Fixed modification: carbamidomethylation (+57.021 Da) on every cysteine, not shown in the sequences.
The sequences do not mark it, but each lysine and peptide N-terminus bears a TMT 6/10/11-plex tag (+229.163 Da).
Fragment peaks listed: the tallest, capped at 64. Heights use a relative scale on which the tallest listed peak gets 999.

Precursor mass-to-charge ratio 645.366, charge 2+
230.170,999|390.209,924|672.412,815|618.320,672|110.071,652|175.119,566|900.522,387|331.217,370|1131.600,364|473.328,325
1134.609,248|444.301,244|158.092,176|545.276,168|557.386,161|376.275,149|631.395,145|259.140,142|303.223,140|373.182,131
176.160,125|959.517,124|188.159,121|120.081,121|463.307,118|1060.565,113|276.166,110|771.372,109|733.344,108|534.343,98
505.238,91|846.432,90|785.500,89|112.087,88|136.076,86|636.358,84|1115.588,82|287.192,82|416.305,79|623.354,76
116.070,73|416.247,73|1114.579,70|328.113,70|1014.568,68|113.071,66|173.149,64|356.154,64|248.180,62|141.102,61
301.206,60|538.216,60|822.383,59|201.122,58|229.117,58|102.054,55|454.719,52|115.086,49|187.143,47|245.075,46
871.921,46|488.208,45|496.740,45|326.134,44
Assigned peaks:
  112.087 immonium R-NH3
  158.092 y1-NH3
  175.119 y1
  201.122 int(LD-CO)
  229.117 int(LD)
  230.170 cleaved tag
  259.140 y2-NH3
  276.166 y2
  303.223 a1
  331.217 b1
  373.182 y3-NH3
  390.209 y3
  416.305 a2
  444.301 b2
  488.208 y4-NH3
  505.238 y4
  557.386 b3
  618.320 y5
  636.358 prec-H2O²⁺
  672.412 b4
  733.344 y6
  785.500 b5
  846.432 y7
  900.522 b6
  959.517 y8
  1014.568 b7
Peptide call: TLLDIDNTR
Match probability: 95%
Other possibilities: nothing close
Formula: C52[13C]4H97N14[15N]O19
Calculated monoisotopic mass: 1288.7190 Da
Cleavages seen: 8 of 8
Measured neutral mass: 1288.717 Da

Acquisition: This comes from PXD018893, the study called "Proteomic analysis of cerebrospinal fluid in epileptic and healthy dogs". The sample was taken from Canis lupus familiaris. CSF proteins (35 µg) reduced, alkylated, acetone-precipitated, trypsin-digested, TMT sixplex labelled with pooled internal standard; nanoLC on 50 cm PepMap C18, 120 min gradient, Q Exactive Plus positive mode DDA Top8 with HCD. Recorded for this sample: material: cerebrospinal fluid. The protein sample was treated with trypsin for digestion. MS used: Q Exactive Plus.